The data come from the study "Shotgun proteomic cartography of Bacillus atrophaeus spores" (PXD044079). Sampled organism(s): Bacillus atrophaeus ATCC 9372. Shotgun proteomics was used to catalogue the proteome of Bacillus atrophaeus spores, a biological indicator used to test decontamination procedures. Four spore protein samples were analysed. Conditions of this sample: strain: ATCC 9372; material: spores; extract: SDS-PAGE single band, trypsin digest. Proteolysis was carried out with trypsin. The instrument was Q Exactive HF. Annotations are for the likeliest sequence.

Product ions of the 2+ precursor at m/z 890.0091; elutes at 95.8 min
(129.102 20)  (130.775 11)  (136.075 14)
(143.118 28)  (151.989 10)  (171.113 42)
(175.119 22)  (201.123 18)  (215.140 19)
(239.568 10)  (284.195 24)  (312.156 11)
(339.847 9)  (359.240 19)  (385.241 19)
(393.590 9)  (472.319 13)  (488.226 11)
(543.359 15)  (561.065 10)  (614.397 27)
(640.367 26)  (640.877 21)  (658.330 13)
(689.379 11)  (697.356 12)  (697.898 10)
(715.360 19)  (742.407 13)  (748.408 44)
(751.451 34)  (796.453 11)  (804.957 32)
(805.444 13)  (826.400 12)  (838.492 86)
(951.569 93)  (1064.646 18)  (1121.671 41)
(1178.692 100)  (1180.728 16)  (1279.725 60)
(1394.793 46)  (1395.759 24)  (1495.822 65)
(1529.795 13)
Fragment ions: y1 175.119, y3 359.240, y4 472.319, y5 543.359, y6 614.397, y7 751.451, y8 838.492, y9 951.569, y10 1064.646, y11 1121.671, y12 1178.692, y13 1279.725, y13 2+ 640.367, y14 1394.793, y14 2+ 697.898, y15 1495.822, y15 2+ 748.408, y16 2+ 804.957, b2 171.113, b3 284.195, b4 385.241, b7 658.330, b8 715.360, y14-NH3 2+ 689.379, y16-NH3 2+ 796.453, b8-H2O 697.356, a2 143.118, internal-LS 201.123, internal-IT 215.140
Top hit: AVITDTGGILSHAAIIAR
Conf.: 0.99
Modifications: none
Precursor mass error: -0.8 ppm
Intensity explained: 81%
Backbone bonds with an ion: 15 of 17
Measured neutral mass: 1778.004 Da